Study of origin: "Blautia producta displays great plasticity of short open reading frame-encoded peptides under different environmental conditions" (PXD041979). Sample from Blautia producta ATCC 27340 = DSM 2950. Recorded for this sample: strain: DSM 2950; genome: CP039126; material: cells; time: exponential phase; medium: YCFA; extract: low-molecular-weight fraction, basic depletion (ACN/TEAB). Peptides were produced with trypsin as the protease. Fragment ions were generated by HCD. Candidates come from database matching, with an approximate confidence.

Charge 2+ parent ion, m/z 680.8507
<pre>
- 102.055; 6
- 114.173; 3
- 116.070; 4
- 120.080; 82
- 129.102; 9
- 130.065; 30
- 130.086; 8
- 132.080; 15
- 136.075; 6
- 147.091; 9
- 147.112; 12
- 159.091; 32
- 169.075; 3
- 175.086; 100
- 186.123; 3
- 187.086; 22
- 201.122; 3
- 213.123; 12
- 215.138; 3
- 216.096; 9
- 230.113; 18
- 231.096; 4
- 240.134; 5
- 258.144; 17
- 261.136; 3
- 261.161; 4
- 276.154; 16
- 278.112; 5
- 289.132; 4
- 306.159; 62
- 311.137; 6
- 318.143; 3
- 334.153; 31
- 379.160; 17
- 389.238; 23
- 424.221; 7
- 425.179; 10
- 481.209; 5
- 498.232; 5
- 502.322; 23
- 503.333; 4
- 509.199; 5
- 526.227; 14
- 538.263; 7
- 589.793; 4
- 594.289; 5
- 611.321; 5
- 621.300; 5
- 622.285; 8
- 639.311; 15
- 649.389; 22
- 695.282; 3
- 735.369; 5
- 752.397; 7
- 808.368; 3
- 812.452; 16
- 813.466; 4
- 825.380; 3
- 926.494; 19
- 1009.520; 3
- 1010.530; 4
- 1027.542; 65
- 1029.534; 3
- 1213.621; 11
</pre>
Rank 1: FWTNYFLIEK (very high)
Molecular formula: C69H93N13O16 | Cleavages seen: 9 of 9 | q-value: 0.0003 | Protein's organism: Blautia producta | Observed mass: 1359.687 Da
Identified fragments: E immonium = 102.055; F immonium = 120.080; y(1)-18 = 129.102; y(1)-17 = 130.086; Y immonium = 136.075; y(1) = 147.112; W immonium = 159.091; TN internal = 216.096; y(2)-18 = 258.144; y(2) = 276.154; NY internal = 278.112; a(2) = 306.159; YF internal = 311.137; b(2) = 334.153; TNY internal = 379.160; y(3) = 389.238; YFL internal = 424.221; NYF internal = 425.179; y(4) = 502.322; TNYF internal = 526.227; NYFL internal = 538.263; y(5) = 649.389; b(5)-17 = 695.282; y(6) = 812.452; y(7) = 926.494; y(8) = 1027.542; y(9) = 1213.621